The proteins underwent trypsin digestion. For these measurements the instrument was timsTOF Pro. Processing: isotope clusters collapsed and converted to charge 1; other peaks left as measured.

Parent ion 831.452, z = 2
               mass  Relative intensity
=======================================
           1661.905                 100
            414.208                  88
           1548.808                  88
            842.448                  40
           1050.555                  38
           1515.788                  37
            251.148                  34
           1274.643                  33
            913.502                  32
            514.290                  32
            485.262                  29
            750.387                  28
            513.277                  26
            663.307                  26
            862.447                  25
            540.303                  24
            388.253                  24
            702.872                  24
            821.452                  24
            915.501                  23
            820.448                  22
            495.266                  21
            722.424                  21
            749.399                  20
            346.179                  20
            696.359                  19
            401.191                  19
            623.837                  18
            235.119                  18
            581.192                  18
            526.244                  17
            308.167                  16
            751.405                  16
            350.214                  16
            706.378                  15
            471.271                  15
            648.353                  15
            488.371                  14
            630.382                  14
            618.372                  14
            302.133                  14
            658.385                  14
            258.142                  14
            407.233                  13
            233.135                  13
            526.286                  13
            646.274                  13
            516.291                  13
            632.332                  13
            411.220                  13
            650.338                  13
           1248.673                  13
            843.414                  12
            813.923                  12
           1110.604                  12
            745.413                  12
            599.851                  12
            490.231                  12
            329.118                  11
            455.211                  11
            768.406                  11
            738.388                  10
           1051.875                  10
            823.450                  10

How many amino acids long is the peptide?
Residue count: 14.

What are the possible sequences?
IHYVVHAPLEDIQK
Estimated confidence: very strong, 99%

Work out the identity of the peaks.
388.253 y(3), 632.332 y(5), 745.413 y(6), 842.448 y(7), 913.502 y(8), 1050.555 y(9), 1248.673 y(11), 706.378 y(12)++, 1548.808 y(13), 251.148 b(2), 414.208 b(3), 513.277 b(4), 749.399 b(6), 820.448 b(7), 1274.643 b(11), 1515.788 b(13), 258.142 y(2)-NH3, 485.262 y(4)-H2O, 233.135 b(2)-H2O, 495.266 b(4)-H2O, 308.167 int(VHA), 411.220 int(APLE), 455.211 int(PLED)

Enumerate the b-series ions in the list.
b2, b3, b4, b6, b7, b11 and b13.

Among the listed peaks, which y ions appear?
y3, y5, y6, y7, y8, y9, y11, y12 and y13.

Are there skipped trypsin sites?
No missed cleavages.

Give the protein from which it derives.
Probable inactive ribonuclease-like protein 13 (Rnase13, Q5GAM7), residues 71 to 84.